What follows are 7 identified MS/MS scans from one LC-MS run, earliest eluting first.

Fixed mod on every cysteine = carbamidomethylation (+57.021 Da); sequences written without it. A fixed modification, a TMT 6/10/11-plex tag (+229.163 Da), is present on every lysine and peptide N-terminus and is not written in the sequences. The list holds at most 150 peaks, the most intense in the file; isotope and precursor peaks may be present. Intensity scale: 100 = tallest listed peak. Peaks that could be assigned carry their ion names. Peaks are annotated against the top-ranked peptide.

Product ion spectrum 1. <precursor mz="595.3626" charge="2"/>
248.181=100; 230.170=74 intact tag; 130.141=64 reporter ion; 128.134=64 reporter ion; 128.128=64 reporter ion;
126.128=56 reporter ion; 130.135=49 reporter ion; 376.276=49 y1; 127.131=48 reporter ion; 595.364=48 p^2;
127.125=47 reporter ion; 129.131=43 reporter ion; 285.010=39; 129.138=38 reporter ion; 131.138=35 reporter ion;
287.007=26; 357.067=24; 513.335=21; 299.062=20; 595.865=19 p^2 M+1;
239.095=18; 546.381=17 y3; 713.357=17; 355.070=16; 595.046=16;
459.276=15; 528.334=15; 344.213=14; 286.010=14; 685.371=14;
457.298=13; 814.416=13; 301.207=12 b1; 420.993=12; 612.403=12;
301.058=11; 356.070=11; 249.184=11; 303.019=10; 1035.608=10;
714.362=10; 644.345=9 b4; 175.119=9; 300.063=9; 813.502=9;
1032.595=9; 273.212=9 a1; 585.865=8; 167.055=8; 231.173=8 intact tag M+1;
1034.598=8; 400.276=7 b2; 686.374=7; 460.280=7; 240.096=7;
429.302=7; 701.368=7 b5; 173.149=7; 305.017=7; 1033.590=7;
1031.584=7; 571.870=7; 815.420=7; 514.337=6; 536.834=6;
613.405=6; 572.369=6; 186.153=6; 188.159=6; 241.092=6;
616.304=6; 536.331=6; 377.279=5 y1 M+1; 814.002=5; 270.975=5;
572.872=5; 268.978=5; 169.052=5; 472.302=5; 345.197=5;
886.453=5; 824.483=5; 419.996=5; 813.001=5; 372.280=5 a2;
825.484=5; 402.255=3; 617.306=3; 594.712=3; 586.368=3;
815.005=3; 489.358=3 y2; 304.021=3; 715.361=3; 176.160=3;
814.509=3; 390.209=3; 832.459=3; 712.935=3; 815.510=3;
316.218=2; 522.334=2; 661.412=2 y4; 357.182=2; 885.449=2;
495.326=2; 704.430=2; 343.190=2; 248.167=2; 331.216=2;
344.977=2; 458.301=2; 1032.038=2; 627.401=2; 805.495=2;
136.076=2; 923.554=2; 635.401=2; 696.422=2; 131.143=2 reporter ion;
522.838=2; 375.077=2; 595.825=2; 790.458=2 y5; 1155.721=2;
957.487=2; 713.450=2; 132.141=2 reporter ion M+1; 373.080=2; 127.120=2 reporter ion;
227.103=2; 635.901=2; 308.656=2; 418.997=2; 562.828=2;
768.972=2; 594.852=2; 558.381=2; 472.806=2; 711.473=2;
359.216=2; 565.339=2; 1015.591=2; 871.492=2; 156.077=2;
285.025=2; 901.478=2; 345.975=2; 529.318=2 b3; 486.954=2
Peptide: AVEDGIK
Reliability: 90%
Share of listed intensity explained: 48%
Measured neutral mass: 1188.711 Da
Stretches of unproven order: none

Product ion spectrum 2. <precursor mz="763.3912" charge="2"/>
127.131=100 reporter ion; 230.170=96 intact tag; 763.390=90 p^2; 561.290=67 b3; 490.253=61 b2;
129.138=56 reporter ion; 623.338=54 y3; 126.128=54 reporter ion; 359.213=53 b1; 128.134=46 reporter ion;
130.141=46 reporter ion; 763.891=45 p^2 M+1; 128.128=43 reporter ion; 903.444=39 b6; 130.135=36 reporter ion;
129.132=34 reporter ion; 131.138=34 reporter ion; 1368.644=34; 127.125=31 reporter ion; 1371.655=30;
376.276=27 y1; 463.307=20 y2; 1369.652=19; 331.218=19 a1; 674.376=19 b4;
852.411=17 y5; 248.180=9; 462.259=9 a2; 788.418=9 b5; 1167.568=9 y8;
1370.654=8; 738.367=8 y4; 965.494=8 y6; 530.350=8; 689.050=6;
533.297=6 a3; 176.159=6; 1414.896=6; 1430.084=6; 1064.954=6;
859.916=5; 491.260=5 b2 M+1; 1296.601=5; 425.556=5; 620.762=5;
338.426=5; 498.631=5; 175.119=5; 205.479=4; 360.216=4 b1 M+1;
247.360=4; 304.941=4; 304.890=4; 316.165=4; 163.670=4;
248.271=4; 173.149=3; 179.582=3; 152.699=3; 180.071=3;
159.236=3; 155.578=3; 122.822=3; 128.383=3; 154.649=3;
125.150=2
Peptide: EMAINDCSK
Reliability: 99%
Share of listed intensity explained: 83%
Measured neutral mass: 1524.768 Da
Stretches of unproven order: none

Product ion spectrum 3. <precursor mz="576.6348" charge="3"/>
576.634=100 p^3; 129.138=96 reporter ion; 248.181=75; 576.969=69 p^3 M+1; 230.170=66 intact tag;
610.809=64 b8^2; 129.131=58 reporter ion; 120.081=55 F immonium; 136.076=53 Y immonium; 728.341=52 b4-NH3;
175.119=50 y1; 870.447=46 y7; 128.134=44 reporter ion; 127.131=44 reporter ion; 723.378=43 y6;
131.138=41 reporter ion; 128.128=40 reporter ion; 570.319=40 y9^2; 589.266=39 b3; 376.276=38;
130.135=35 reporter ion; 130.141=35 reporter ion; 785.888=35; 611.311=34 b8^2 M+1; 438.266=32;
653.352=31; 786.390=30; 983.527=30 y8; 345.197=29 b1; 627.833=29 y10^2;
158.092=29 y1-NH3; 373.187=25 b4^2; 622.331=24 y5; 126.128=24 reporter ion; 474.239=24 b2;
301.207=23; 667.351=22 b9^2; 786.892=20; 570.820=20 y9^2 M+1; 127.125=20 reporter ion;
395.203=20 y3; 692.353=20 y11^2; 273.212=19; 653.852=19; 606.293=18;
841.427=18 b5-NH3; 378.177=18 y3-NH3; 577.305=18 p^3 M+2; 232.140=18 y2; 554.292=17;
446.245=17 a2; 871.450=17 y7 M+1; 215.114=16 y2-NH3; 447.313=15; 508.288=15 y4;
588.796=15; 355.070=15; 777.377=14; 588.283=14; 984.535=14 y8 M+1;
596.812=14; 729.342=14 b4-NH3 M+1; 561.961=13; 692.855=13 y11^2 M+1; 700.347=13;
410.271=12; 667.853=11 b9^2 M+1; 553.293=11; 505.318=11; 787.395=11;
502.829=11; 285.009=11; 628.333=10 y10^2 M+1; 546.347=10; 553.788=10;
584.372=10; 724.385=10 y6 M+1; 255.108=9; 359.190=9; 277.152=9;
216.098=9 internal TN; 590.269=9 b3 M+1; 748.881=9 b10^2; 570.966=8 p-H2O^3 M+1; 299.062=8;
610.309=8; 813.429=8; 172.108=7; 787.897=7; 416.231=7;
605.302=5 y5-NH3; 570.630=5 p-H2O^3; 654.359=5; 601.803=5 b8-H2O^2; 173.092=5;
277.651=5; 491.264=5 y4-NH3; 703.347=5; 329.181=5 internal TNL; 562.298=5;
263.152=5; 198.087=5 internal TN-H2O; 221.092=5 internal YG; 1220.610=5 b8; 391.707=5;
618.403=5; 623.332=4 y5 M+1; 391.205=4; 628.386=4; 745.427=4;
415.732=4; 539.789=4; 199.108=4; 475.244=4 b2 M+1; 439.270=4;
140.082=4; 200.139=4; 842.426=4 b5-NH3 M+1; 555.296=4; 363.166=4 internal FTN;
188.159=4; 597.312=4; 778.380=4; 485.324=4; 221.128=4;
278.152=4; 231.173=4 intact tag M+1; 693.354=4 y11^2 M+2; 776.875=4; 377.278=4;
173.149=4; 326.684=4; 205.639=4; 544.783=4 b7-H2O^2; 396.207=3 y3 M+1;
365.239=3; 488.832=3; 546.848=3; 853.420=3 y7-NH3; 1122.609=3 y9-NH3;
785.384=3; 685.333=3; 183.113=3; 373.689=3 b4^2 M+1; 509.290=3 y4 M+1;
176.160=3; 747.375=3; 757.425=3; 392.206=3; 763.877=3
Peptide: DEDRIFTNLYGR
Reliability: 99%
Share of listed intensity explained: 69%
Measured neutral mass: 1726.883 Da
Stretches of unproven order: none

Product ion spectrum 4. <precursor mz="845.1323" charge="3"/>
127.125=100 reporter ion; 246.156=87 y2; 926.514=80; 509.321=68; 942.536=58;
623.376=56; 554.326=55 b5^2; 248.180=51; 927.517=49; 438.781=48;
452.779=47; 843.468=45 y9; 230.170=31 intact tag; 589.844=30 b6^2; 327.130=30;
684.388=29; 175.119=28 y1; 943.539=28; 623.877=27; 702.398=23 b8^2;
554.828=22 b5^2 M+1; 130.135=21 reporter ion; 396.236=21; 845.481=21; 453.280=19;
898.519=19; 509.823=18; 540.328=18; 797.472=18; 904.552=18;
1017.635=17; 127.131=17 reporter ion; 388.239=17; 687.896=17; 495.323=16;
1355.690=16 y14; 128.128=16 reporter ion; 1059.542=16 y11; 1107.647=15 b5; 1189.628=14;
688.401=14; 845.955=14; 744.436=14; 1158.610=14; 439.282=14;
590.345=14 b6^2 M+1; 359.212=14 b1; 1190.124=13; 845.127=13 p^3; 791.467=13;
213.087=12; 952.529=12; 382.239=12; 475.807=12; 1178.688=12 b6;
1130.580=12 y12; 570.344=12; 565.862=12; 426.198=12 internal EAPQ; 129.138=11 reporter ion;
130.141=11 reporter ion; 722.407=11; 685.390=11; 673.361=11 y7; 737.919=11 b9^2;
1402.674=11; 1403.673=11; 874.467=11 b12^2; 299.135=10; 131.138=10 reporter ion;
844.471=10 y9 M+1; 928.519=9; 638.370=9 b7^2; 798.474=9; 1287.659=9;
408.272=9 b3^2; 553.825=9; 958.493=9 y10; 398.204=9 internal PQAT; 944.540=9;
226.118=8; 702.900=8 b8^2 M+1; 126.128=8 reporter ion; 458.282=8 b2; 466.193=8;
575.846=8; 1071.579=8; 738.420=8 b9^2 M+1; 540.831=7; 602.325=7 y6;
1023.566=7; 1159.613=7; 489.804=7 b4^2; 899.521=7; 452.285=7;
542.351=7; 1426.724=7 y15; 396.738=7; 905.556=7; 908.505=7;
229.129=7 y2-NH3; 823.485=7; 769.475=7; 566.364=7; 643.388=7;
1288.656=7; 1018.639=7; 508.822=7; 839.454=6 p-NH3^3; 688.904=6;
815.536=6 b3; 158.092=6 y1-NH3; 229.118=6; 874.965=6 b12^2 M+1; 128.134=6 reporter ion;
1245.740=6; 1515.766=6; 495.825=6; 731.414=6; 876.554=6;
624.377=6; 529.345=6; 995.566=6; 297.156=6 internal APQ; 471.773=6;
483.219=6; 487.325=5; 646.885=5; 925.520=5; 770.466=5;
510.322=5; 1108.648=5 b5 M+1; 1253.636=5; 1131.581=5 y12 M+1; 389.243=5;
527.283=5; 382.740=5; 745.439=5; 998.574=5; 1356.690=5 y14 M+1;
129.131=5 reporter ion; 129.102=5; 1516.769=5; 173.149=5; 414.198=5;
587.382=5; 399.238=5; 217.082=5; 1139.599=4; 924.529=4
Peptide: EVKYEAPQATDGLAGALDAR
Reliability: 90%
Share of listed intensity explained: 37%
Measured neutral mass: 2532.375 Da
Stretches of unproven order: G15-D18

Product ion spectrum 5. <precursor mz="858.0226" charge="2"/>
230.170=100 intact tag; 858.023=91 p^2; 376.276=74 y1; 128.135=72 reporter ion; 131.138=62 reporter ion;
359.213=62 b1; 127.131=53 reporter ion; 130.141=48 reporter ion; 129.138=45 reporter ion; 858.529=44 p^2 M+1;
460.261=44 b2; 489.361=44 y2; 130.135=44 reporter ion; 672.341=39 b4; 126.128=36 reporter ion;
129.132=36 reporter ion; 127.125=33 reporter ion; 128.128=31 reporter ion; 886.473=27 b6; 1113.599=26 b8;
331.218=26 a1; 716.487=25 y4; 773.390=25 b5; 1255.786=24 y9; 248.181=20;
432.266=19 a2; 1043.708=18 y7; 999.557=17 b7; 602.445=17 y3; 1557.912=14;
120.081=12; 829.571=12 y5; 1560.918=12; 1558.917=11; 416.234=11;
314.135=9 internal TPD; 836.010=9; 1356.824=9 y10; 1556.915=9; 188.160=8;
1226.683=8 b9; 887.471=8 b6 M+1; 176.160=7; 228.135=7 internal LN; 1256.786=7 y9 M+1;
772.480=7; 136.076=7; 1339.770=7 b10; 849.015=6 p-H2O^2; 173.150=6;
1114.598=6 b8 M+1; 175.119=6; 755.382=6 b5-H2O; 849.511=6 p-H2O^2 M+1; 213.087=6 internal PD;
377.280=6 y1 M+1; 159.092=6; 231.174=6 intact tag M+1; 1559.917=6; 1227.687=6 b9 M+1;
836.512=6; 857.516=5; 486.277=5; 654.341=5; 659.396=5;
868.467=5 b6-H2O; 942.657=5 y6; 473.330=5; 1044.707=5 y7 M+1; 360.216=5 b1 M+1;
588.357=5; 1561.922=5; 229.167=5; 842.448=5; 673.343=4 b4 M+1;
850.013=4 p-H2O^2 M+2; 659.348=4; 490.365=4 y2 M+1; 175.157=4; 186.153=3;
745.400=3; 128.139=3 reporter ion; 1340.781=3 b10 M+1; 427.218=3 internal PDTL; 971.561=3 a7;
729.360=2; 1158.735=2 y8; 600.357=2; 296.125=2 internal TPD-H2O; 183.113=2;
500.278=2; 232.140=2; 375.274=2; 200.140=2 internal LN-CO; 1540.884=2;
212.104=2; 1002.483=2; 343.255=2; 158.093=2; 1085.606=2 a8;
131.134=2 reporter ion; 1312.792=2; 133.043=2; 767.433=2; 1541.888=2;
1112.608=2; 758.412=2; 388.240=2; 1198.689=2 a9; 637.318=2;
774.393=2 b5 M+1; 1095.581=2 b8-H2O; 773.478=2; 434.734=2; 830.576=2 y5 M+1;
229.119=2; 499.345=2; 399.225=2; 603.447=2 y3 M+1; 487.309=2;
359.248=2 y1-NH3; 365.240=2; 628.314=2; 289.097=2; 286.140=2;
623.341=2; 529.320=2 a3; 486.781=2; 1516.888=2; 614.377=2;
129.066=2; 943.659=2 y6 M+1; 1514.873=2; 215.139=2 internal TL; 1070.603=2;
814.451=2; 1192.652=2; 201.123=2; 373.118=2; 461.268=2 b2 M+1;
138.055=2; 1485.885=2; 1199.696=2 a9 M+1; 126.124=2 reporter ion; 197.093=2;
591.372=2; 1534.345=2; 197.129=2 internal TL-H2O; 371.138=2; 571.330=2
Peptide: ETPDTLLNILK
Reliability: 99%
Share of listed intensity explained: 82%
Measured neutral mass: 1714.031 Da
Stretches of unproven order: none

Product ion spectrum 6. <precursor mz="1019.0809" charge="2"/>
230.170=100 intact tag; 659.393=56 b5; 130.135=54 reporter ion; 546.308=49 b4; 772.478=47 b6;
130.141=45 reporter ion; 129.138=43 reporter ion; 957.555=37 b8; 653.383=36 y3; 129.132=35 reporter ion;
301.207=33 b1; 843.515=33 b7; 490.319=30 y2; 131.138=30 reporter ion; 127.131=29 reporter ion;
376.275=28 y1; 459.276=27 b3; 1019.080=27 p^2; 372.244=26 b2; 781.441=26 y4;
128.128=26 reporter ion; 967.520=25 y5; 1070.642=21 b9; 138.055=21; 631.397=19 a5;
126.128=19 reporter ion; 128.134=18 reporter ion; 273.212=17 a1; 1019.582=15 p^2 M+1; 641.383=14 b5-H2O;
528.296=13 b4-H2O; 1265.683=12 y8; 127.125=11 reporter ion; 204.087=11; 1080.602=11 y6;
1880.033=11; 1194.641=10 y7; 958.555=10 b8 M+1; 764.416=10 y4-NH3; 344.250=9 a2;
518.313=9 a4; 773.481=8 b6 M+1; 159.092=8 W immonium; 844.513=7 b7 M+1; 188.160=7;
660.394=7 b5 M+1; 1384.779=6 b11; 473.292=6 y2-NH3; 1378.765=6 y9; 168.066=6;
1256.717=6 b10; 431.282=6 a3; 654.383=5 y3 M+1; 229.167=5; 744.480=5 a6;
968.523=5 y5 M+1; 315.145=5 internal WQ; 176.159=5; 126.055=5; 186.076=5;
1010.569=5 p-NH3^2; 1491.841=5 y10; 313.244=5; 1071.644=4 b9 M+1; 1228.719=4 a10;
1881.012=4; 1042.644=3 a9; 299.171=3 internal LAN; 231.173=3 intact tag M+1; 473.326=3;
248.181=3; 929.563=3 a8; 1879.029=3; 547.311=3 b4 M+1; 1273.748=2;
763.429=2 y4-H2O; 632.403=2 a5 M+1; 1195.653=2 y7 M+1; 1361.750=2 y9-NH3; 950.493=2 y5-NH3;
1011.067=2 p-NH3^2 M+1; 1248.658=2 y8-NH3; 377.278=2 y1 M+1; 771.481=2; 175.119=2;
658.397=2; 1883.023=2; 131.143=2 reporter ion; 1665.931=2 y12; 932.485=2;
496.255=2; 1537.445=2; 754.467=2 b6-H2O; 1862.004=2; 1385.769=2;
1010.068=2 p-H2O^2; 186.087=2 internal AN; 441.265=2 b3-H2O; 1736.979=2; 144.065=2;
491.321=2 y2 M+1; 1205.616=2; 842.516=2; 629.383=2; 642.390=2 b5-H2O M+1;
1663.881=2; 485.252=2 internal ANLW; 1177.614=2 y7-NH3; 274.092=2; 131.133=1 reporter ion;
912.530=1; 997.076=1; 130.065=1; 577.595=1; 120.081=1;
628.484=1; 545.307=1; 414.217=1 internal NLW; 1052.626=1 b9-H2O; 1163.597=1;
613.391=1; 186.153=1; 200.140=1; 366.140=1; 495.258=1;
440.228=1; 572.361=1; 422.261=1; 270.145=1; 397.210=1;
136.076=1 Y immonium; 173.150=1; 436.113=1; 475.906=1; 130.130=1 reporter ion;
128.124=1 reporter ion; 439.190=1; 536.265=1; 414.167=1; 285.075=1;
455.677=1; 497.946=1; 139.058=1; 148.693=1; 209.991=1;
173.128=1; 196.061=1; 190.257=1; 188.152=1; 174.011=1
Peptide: AASSLLANLWQYNK
Reliability: 99%
Share of listed intensity explained: 88%
Measured neutral mass: 2036.147 Da
Stretches of unproven order: none

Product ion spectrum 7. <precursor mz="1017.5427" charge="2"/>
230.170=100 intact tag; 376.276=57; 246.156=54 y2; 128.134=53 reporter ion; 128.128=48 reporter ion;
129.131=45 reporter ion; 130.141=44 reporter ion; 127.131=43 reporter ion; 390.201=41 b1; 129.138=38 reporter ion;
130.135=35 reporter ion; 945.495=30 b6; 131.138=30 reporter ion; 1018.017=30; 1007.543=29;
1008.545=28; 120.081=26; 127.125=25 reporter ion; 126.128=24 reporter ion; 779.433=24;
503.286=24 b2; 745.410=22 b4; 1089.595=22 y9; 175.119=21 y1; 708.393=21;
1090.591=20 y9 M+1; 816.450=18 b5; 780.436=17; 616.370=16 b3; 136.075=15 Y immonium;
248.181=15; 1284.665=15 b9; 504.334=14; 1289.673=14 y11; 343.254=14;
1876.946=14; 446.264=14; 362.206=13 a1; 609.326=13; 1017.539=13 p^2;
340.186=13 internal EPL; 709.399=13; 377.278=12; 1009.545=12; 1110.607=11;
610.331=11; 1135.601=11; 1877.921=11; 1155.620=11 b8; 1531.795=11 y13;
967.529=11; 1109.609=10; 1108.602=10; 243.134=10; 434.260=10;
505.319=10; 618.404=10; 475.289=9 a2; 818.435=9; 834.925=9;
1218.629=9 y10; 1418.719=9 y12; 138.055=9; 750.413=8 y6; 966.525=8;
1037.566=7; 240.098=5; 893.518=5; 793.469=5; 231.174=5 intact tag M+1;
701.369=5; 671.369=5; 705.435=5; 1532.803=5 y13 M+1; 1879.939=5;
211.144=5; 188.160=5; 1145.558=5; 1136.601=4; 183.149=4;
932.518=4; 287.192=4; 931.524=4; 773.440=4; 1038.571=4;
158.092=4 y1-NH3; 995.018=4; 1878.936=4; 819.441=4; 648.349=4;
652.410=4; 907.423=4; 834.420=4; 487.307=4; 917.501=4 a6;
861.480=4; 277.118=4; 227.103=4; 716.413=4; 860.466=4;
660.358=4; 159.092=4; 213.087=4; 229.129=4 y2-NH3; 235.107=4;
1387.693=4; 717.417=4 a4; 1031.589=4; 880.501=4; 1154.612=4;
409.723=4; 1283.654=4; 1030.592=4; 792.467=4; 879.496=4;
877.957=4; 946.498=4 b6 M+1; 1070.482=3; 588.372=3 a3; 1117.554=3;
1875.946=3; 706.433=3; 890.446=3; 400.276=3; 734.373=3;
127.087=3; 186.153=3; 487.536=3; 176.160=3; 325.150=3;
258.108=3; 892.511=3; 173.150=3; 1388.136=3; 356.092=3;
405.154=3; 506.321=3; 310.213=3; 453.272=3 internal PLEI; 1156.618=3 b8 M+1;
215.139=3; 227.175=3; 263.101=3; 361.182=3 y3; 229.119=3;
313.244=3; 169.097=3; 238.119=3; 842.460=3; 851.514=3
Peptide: CIIEAEPLEIIYDAR
Reliability: 99%
Share of listed intensity explained: 54%
Measured neutral mass: 2033.071 Da
Stretches of unproven order: P7-L8, I10-Y12

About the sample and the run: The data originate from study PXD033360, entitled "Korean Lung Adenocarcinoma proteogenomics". Species sampled: Homo sapiens. The sample: material: lung tissue; clinical group: never-smoker lung adenocarcinoma without EGFR or ALK alteration; extract: tryptic peptides, high-pH reversed-phase fraction, global proteome; fraction: 6. enzyme=trypsin. The mass spectrometer used was Q Exactive, with HCD as the fragmentation method.